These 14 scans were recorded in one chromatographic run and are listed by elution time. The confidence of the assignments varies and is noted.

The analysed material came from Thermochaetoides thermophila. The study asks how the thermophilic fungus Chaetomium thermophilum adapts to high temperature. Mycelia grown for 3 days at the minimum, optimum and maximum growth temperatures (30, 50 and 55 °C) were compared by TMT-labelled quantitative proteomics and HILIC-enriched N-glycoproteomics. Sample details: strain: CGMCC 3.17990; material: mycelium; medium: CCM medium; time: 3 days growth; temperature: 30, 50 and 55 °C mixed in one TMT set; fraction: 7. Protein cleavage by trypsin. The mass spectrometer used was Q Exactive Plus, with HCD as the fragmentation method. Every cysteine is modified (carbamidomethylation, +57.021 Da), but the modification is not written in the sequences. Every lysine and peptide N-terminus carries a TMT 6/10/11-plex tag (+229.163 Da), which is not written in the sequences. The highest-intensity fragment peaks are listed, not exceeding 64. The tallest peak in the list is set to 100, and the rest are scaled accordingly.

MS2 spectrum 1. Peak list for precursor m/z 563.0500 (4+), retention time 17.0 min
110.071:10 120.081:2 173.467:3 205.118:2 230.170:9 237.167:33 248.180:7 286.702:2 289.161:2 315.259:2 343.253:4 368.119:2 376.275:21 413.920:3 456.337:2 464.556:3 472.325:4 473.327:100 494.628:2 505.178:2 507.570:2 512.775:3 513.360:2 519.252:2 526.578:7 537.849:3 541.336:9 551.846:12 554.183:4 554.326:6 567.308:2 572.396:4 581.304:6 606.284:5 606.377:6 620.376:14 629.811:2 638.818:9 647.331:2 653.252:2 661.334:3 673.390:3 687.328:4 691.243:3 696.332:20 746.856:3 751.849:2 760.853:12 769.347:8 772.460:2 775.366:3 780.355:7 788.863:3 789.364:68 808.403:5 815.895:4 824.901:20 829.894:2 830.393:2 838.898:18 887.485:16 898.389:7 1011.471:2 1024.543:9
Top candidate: IIGCVDHHDDEGVVPK isolated at M+1
Assignment confidence: 99%
Lower-ranked matches: nothing close
Modified residues: only the fixed ones; Chemical formula: C92[13C]8H160N24[15N]2O30S; Cleavages seen: 15 of 15
Fragment assignments: 110.071 [H immonium], 230.170 [tag ion], 237.167 [y2^2], 286.702 [y3^2], 315.259 [a1], 343.253 [b1], 368.119 [internal HDD], 376.275 [y1], 456.337 [b2], 464.556 [b10^3], 473.327 [y2], 505.178 [internal DHHD], 507.570 [b11^3], 512.775 [b7^2], 513.360 [b3], 526.578 [b12^3], 572.396 [y3], 581.304 [b8^2], 629.811 [b9-18^2], 638.818 [b9^2], 673.390 [b4], 687.328 [b10-18^2], 696.332 [b10^2], 751.849 [b11-18^2], 760.853 [b11^2], 772.460 [b5], 780.355 [b12-18^2], 789.364 [b12^2], 829.894 [b13-18^2], 830.393 [b13-18^2+i], 838.898 [b13^2], 887.485 [b6], 1024.543 [b7]

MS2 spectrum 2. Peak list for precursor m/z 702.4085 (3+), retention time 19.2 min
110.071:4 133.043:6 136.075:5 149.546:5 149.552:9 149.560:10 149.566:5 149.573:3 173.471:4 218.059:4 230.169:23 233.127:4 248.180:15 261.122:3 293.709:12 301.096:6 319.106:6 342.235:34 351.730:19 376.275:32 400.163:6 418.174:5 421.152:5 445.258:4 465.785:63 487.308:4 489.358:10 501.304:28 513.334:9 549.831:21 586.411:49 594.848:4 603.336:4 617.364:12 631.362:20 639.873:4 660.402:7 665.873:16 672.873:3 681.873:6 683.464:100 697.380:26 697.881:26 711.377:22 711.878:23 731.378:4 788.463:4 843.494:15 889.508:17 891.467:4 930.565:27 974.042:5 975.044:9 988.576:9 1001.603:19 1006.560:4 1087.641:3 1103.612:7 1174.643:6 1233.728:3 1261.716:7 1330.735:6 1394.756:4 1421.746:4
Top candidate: KDIDAPYCPPIK isolated at M+1
Assignment confidence: 99%
Lower-ranked matches: nothing close
Modified residues: only the fixed ones; Chemical formula: C88[13C]12H161N18[15N]3O25S; Cleavages seen: 9 of 11
Fragment assignments: 133.043 [C(cam) immonium], 136.075 [Y immonium], 230.169 [tag ion], 233.127 [internal PY-28], 261.122 [internal PY], 293.709 [y3^2], 342.235 [y4^2], 351.730 [b2^2], 376.275 [y1], 421.152 [internal PYC], 465.785 [b4^2], 489.358 [y2], 501.304 [b5^2], 549.831 [b6^2], 586.411 [y3], 631.362 [b7^2], 683.464 [y4], 711.377 [b8^2], 711.878 [b8^2+i], 843.494 [y5], 930.565 [b4], 1001.603 [b5], 1006.560 [y6], 1103.612 [y7], 1174.643 [y8], 1233.728 [a7], 1261.716 [b7], 1421.746 [b8]

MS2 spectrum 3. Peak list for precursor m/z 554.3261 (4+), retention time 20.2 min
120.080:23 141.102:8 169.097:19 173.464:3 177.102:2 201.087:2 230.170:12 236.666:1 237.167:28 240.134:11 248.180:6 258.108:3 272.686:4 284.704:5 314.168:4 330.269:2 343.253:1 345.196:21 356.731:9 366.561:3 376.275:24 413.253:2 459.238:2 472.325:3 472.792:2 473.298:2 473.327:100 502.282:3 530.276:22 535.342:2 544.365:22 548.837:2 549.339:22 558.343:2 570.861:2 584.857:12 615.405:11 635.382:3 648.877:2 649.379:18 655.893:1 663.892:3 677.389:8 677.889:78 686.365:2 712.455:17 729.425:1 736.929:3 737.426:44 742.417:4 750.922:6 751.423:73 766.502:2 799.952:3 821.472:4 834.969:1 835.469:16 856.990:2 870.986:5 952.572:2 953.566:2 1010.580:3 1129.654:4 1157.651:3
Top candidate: N(deam)GGAPLKAEGFPAAPK isolated at M+1
Assignment confidence: 90%
Lower-ranked matches: nothing close
Modified residues: deamidation on N1; Chemical formula: C93[13C]12H168N21[15N]3O27; Cleavages seen: 12 of 15
Fragment assignments: 120.080 [F immonium], 141.102 [internal AP-28], 169.097 [internal AP], 201.087 [internal AE], 230.170 [tag ion], 237.167 [y2^2], 240.134 [internal PAA], 258.108 [internal AEG], 272.686 [y3^2], 345.196 [b1], 356.731 [y5^2], 376.275 [y1], 459.238 [b3], 473.327 [y2], 502.282 [a4], 530.276 [b4], 544.365 [y3], 549.339 [b7^2], 558.343 [internal KAE], 584.857 [b8^2], 615.405 [y4], 649.379 [b9^2], 677.889 [b10^2], 712.455 [y5], 742.417 [b11-18^2], 751.423 [b11^2], 799.952 [b12^2], 835.469 [b13^2], 870.986 [b14^2]

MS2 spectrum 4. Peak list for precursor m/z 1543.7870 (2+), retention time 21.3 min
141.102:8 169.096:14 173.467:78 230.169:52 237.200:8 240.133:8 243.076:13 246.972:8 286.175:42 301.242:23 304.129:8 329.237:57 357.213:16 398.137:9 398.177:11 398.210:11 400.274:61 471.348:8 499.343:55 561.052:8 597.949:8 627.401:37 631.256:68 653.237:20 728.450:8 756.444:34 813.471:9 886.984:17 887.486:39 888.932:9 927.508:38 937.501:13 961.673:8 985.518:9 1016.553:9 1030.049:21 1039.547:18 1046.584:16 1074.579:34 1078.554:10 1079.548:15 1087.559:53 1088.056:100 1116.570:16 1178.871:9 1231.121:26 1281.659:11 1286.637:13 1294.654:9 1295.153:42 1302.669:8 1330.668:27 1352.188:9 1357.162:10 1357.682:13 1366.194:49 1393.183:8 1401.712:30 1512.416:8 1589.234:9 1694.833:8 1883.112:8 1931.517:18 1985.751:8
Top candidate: VAVQEGNFPEKDTANN(deam)GTQQAAAPAV
Assignment confidence: 98%
Lower-ranked matches: nothing close
Modified residues: deamidation on N16; Chemical formula: C127[13C]8H214N34[15N]2O46; Cleavages seen: 14 of 25
Fragment assignments: 230.169 [tag ion], 240.133 [internal AAP], 286.175 [y3], 301.242 [a1], 329.237 [b1], 357.213 [y4], 400.274 [b2], 471.348 [a3], 499.343 [b3], 627.401 [b4], 728.450 [a5], 756.444 [b5], 813.471 [b6], 927.508 [b7], 937.501 [b13^2], 1030.049 [b15^2], 1046.584 [a8], 1074.579 [b8], 1078.554 [b16-18^2], 1087.559 [b16^2], 1088.056 [b16^2+i], 1294.654 [b20^2], 1357.162 [b22-17^2]

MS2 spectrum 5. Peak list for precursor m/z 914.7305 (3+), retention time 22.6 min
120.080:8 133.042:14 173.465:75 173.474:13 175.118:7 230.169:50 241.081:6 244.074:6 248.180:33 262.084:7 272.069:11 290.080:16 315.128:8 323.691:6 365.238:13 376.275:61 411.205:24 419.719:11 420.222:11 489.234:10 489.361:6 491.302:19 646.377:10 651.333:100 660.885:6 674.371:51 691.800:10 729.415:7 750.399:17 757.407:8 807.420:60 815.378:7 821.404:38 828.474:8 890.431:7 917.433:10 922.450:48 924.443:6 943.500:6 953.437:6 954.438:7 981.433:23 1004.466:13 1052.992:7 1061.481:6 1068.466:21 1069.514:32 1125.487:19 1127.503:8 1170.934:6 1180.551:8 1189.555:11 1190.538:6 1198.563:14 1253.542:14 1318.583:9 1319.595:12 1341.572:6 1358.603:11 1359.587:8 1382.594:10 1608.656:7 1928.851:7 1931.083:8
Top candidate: Q(deam)GLYMCSGQECEFDGVCDK
Assignment confidence: 90%
Lower-ranked matches: nothing close
Modified residues: deamidation on Q1; Chemical formula: C108[13C]8H178N26[15N]2O40S4; Cleavages seen: 10 of 18
Fragment assignments: 120.080 [F immonium], 133.042 [C(cam) immonium], 230.169 [tag ion], 262.084 [internal EC-28], 272.069 [internal EC-18], 290.080 [internal EC], 315.128 [internal GQE], 376.275 [y1], 491.302 [y2], 651.333 [y3], 674.371 [b4-18], 750.399 [y4], 807.420 [y5], 922.450 [y6], 1069.514 [y7], 1127.503 [b8], 1180.551 [y8-18], 1198.563 [y8], 1341.572 [y9-17], 1358.603 [y9]

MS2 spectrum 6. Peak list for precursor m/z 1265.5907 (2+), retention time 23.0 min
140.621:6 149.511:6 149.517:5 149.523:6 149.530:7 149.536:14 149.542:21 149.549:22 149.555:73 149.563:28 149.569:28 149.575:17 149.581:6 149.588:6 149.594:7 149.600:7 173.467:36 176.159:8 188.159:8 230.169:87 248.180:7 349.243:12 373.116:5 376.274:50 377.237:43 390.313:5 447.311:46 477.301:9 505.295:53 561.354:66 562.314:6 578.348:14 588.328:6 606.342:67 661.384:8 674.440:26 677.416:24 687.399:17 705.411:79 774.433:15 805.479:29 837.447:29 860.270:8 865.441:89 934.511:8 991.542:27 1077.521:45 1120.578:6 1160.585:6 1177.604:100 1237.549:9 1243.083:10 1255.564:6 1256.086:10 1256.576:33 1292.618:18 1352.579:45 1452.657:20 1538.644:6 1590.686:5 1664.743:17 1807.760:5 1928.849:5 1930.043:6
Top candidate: FQTVCPDCN(deam)GEGEMINAK isolated at M+1
Assignment confidence: 90%
Lower-ranked matches: nothing close
Modified residues: deamidation on N9; Chemical formula: C100[13C]8H171N25[15N]2O36S3; Cleavages seen: 16 of 17
Fragment assignments: 230.169 [tag ion], 349.243 [a1], 373.116 [internal CPD], 376.274 [y1], 377.237 [b1], 447.311 [y2], 477.301 [a2], 505.295 [b2], 561.354 [y3], 578.348 [a3], 588.328 [b3-18], 606.342 [b3], 674.440 [y4], 677.416 [a4], 687.399 [b4-18], 705.411 [b4], 805.479 [y5], 837.447 [a5], 865.441 [b5], 934.511 [y6], 991.542 [y7], 1077.521 [b7], 1120.578 [y8], 1160.585 [y9-17], 1177.604 [y9], 1237.549 [b8], 1256.086 [parent-18^2], 1256.576 [parent-17^2], 1352.579 [b9], 1452.657 [y11], 1538.644 [b11], 1664.743 [y13]

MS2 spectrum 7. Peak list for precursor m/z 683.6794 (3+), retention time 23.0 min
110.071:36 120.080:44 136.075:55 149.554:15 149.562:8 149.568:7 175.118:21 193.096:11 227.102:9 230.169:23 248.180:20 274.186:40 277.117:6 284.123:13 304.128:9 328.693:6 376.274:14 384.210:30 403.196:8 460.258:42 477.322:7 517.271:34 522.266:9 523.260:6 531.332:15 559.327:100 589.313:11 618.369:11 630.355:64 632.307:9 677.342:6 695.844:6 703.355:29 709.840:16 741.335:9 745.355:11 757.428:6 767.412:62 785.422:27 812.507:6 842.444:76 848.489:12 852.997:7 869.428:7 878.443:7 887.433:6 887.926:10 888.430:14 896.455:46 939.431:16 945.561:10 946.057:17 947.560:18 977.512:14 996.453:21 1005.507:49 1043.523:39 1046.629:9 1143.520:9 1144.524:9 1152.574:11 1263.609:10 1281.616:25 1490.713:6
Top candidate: TEVPEGYFEHLNEVR isolated at M+1
Assignment confidence: 99%
Lower-ranked matches: nothing close
Modified residues: only the fixed ones; Chemical formula: C89[13C]4H139N22[15N]O29; Cleavages seen: 11 of 14
Fragment assignments: 110.071 [H immonium], 120.080 [F immonium], 136.075 [Y immonium], 175.118 [y1], 227.102 [internal PE], 230.169 [tag ion], 274.186 [y2], 277.117 [internal FE], 284.123 [internal PEG], 384.210 [y6^2], 460.258 [b2], 517.271 [y4], 522.266 [y8^2], 531.332 [a3], 559.327 [b3], 630.355 [y5], 632.307 [y10^2], 677.342 [parent-18^3], 709.840 [b10^2], 745.355 [y12^2], 757.428 [a5], 767.412 [y6], 785.422 [b5], 842.444 [b6], 878.443 [y7-18], 887.926 [b13^2], 888.430 [b13^2+i], 896.455 [y7], 977.512 [a7], 1005.507 [b7], 1043.523 [y8], 1152.574 [b8], 1263.609 [y10], 1281.616 [b9]

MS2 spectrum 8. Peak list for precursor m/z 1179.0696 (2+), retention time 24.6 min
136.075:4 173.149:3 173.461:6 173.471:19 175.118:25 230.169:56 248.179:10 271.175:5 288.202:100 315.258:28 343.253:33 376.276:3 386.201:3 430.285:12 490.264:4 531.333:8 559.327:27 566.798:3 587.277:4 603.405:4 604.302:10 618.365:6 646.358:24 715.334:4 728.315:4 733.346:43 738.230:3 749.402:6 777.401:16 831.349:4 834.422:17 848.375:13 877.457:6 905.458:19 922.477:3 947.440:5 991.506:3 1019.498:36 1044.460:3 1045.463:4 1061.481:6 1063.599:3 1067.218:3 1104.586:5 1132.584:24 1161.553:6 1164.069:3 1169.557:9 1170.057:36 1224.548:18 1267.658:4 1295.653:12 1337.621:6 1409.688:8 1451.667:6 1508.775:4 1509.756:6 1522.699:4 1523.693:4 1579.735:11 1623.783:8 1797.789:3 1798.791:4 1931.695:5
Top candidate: ISESMGANIYNVDENSDLR isolated at M+1
Assignment confidence: 99%
Lower-ranked matches: nothing close
Modified residues: only the fixed ones; Chemical formula: C95[13C]4H159N26[15N]O37S; Cleavages seen: 17 of 18
Fragment assignments: 136.075 [Y immonium], 175.118 [y1], 230.169 [tag ion], 271.175 [y2-17], 288.202 [y2], 315.258 [a1], 343.253 [b1], 386.201 [y3-17], 430.285 [b2], 490.264 [y4], 531.333 [a3], 559.327 [b3], 587.277 [y5-17], 604.302 [y5], 618.365 [a4], 646.358 [b4], 715.334 [y6-18], 733.346 [y6], 749.402 [a5], 777.401 [b5], 831.349 [y7-17], 834.422 [b6], 848.375 [y7], 877.457 [a7], 905.458 [b7], 947.440 [y8], 991.506 [a8], 1019.498 [b8], 1044.460 [y9-17], 1045.463 [y9-17+i], 1061.481 [y9], 1104.586 [a9], 1132.584 [b9], 1169.557 [parent-18^2], 1170.057 [parent-17^2], 1224.548 [y10], 1267.658 [a10], 1295.653 [b10], 1337.621 [y11], 1409.688 [b11], 1451.667 [y12], 1522.699 [y13], 1523.693 [y13+i], 1579.735 [y14], 1623.783 [b13], 1797.789 [y16], 1798.791 [y16+i]

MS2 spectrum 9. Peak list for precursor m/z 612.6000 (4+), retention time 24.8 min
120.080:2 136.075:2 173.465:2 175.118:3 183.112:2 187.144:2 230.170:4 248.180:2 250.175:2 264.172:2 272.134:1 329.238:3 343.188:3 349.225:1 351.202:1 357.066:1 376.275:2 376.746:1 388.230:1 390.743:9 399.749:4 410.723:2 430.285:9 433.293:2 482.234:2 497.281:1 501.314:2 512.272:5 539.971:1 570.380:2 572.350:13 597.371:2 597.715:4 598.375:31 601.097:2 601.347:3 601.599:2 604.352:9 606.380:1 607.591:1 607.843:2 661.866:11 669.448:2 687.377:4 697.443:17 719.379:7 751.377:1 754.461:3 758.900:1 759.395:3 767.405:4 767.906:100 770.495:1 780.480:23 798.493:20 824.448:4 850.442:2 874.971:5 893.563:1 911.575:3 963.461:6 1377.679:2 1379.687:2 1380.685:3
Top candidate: VTPAVTIPDDKYDALVNR isolated at M+2
Assignment confidence: 99%
Lower-ranked matches: nothing close
Modified residues: only the fixed ones; Chemical formula: C104[13C]8H183N25[15N]2O33; Cleavages seen: 15 of 17
Fragment assignments: 136.075 [Y immonium], 175.118 [y1], 230.170 [tag ion], 272.134 [y2-17], 329.238 [b1], 388.230 [y3], 430.285 [b2], 501.314 [y4], 512.272 [y11^3], 570.380 [a4], 572.350 [y5], 598.375 [b4], 604.352 [y8^2], 607.591 [parent-18^4], 607.843 [parent-17^4], 661.866 [y9^2], 669.448 [a5], 687.377 [y6], 697.443 [b5], 719.379 [y10^2], 751.377 [internal DDKY], 758.900 [y11-18^2], 759.395 [y11-17^2], 767.906 [y11^2], 770.495 [a6], 780.480 [b6-18], 798.493 [b6], 824.448 [y12^2], 850.442 [y7], 874.971 [y13^2], 893.563 [b7-18], 911.575 [b7], 963.461 [internal PDDKYD]

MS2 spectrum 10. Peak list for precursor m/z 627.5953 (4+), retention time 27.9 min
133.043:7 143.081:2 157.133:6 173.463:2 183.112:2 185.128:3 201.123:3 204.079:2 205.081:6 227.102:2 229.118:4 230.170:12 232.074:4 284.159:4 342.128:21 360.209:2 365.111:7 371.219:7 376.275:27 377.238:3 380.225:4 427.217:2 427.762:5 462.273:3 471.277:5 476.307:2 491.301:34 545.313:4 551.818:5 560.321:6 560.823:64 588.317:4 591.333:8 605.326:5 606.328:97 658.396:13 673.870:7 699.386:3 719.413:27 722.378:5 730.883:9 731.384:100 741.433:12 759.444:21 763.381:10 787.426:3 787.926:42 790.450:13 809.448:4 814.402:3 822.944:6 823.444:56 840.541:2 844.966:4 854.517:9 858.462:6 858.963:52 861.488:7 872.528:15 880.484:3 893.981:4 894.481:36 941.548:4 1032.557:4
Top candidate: FVN(deam)GDKPEDIAAAIDDK isolated at M+1
Assignment confidence: 90%
Lower-ranked matches: nothing close
Modified residues: deamidation on N3; Chemical formula: C103[13C]12H183N22[15N]3O36; Cleavages seen: 14 of 16
Fragment assignments: 143.081 [internal AA], 157.133 [internal IA-28], 185.128 [internal IA], 201.123 [internal DI-28], 227.102 [internal PE], 229.118 [internal DI], 230.170 [tag ion], 342.128 [internal PED], 360.209 [y4^2], 376.275 [y1], 377.238 [b1], 476.307 [b2], 491.301 [y2], 551.818 [b6-18^2], 560.823 [b6^2], 588.317 [y3-18], 591.333 [b3], 606.328 [y3], 673.870 [b8^2], 699.386 [internal DKPE], 719.413 [y4], 722.378 [b9-18^2], 731.384 [b9^2], 763.381 [b5], 787.926 [b10^2], 790.450 [y5], 823.444 [b11^2], 858.963 [b12^2], 861.488 [y6], 894.481 [b13^2]

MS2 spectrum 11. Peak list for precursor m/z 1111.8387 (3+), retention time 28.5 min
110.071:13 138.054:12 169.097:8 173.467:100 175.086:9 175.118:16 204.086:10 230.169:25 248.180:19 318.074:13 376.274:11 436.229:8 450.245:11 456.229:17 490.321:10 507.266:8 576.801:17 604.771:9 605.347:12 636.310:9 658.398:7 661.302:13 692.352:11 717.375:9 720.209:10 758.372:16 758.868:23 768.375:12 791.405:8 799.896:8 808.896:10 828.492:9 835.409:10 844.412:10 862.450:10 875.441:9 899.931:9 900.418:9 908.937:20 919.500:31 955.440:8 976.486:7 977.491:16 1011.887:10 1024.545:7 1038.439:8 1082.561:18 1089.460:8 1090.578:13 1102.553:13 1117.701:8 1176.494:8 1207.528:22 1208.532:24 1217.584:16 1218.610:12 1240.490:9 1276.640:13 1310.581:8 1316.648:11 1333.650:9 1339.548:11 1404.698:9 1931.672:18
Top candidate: TAWEHGIQTFDTAEIYSN(deam)GACEIEM(ox)GR isolated at M+1
Assignment confidence: 90%
Lower-ranked matches: nothing close
Modified residues: deamidation on N18 and oxidation on M25; Chemical formula: C140[13C]4H215N36[15N]O50S2; Cleavages seen: 11 of 26
Fragment assignments: 110.071 [H immonium], 175.118 [y1], 230.169 [tag ion], 436.229 [internal HGIQ], 456.229 [b6^2], 576.801 [b8^2], 692.352 [b10-17^2], 717.375 [b4], 758.372 [b11^2], 758.868 [b11^2+i], 799.896 [b12-18^2], 808.896 [b12^2], 835.409 [b13-18^2], 844.412 [b13^2], 899.931 [b14-18^2], 900.418 [b14-17^2], 908.937 [b14^2], 1024.545 [b7], 1038.439 [y9], 1089.460 [y10-64], 1176.494 [y11-64], 1240.490 [y11], 1339.548 [y12-64]

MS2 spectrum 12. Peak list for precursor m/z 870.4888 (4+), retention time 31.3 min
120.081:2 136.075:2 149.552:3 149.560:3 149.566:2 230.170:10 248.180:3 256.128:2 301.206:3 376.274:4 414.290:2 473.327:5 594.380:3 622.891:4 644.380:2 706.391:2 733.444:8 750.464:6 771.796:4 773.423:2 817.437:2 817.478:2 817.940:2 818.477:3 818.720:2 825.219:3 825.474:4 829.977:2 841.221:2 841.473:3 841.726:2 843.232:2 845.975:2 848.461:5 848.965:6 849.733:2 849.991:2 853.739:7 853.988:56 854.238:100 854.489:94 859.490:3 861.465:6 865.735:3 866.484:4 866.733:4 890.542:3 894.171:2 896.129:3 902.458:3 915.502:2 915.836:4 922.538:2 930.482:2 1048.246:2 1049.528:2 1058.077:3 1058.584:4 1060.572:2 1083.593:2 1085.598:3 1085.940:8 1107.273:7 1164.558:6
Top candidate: ALTEEEFDTLVRPELM(ox)IGPKPYKP isolated at M+2
Assignment confidence: 90%
Lower-ranked matches: nothing close
Modified residues: oxidation on M16; Chemical formula: C151[13C]12H261N32[15N]3O45S; Cleavages seen: 13 of 23
Fragment assignments: 120.081 [F immonium], 136.075 [Y immonium], 230.170 [tag ion], 301.206 [b1], 414.290 [b2], 473.327 [y2], 594.380 [y6^2], 622.891 [y7^2], 644.380 [b4], 733.444 [y4], 771.796 [y16^3], 773.423 [b5], 817.437 [b12^2], 817.940 [b12^2+i], 853.988 [parent-64^4], 854.238 [parent-64^4+i], 854.489 [parent-64^4+2i], 865.735 [parent-17^4], 890.542 [y12-64^2], 902.458 [b6], 915.502 [b20^3], 915.836 [b20^3+i], 922.538 [y12^2], 930.482 [b14^2], 1049.528 [b7], 1164.558 [b8]

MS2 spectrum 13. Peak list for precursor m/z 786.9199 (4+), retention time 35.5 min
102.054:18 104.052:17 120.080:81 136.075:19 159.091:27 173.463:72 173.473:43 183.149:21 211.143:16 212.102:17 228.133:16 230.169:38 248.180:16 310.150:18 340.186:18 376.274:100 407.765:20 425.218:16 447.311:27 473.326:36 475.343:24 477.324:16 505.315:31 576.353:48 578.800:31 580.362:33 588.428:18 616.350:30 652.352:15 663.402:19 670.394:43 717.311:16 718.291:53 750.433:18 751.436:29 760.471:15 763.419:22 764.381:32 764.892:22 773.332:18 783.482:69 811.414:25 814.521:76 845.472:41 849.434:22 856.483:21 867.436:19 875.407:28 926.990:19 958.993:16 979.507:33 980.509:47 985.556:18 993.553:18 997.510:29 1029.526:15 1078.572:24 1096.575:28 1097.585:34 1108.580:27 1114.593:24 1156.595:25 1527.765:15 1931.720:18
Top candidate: LTPEIMAEIDEVLNNKPPEVM(ox)MR isolated at M+1
Assignment confidence: 40%
Lower-ranked matches: LTPEIMAEIDEVLNNKPPEVMM(ox)R isolated at M+1 (prob. 35%)
Fragment assignments (best match): 102.054 [E immonium], 104.052 [M immonium], 230.169 [tag ion], 670.394 [b4], 783.482 [b5], 811.414 [y7-64], 875.407 [y7], 926.990 [y14-64^2], 958.993 [y14^2], 985.556 [b7], 1096.575 [b8-18], 1097.585 [b8-18+i], 1114.593 [b8]

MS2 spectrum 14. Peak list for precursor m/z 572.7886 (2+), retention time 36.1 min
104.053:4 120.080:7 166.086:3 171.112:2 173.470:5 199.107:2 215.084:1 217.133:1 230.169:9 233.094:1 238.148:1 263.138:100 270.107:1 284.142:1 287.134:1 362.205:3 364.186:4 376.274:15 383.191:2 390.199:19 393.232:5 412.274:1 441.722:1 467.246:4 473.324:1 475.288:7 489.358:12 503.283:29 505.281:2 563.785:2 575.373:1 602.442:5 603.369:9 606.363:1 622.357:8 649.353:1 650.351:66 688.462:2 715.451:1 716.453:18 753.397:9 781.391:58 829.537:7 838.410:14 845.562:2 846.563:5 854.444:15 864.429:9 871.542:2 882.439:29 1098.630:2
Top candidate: CLFMTPF
Assignment confidence: 99%
Lower-ranked matches: nothing close
Modified residues: only the fixed ones; Chemical formula: C51[13C]4H82N9[15N]O12S2; Cleavages seen: 6 of 6; Termini: one end was not made by the enzyme
Fragment assignments: 104.053 [M immonium], 120.080 [F immonium], 166.086 [y1], 171.112 [internal TP-28], 199.107 [internal TP], 215.084 [internal MT-18], 230.169 [tag ion], 233.094 [internal MT], 263.138 [y2], 362.205 [a1], 364.186 [y3], 390.199 [b1], 475.288 [a2], 503.283 [b2], 563.785 [parent-18^2], 622.357 [a3], 650.351 [b3], 753.397 [a4], 781.391 [b4], 854.444 [a5], 864.429 [b5-18], 882.439 [b5]